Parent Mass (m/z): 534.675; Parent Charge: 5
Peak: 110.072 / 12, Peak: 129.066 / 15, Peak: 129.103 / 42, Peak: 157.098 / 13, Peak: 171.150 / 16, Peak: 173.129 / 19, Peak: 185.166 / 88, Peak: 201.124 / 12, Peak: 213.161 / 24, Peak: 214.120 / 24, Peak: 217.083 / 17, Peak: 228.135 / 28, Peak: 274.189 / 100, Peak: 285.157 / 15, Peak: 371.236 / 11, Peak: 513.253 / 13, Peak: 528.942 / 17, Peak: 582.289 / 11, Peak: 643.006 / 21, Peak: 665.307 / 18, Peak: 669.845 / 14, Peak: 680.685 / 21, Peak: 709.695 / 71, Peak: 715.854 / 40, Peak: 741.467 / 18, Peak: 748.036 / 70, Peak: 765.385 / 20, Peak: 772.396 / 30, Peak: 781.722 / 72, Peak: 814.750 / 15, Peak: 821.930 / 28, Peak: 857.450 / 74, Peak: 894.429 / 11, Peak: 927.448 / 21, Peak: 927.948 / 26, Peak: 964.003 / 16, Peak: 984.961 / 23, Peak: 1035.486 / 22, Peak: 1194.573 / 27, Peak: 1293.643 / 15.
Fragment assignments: y2 (274.189), y20^3 (781.722), y18^3 (709.695), y19^3 (748.036), b3 (228.135), y17^3 (680.685), y21^3 (814.750), b2 (129.066), y11^2 (669.845), H immonium (110.072)
Best candidate: AGVVTDSSFRPVDEEGRVLHEDVR
Probability: 90%
Alternatives: none
Molecular formula: C113H181N35O40; Share of listed intensity explained: 36%; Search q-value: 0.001; From protein: Anaerobic glycerol-3-phosphate dehydrogenase, B subunit, putative (DVU_1939, Q72AQ3); Protein positions: 365-388; Precursor neutral mass: 2668.339 Da; Residues whose order the peaks leave open: A1-G2, S8-D13, E14-D22, V23-R24
Probably co-isolated: LVGGVAVIHVGAATETEMKEK (4+), giving b2 (213.161), y6 (765.385), y7 (894.429), y11 (1194.573), y12 (1293.643)

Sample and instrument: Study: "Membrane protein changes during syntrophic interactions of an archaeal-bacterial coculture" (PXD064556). Species listed for the study: Nitratidesulfovibrio vulgaris str. Hildenborough and Methanococcus maripaludis S2. Proteolysis: trypsin. Note that the data were acquired on Orbitrap Exploris 480 with HCD fragmentation.